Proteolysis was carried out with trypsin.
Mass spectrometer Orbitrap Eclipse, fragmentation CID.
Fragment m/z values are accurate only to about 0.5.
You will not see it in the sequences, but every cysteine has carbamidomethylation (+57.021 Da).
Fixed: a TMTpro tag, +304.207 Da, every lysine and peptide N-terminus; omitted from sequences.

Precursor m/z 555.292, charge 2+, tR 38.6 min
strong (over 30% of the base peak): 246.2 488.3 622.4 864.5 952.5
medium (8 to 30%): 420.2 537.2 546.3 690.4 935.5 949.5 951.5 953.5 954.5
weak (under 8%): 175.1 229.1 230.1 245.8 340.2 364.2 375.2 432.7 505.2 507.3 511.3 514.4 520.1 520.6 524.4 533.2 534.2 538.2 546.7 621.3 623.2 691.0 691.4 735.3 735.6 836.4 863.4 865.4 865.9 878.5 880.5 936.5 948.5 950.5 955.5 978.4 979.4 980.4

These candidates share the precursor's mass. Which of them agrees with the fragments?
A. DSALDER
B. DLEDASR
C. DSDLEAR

C

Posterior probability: 99%
Peak assignments:
mz,ion
864.5,b5
622.4,b3
488.3,y4
246.2,y2
690.4,y6
420.2,b1
546.3,prec-H2O++
935.5,b6
229.1,y2-NH3
175.1,y1
865.4,b5 M+1
735.6,b4
623.2,b3 M+1
936.5,b6 M+1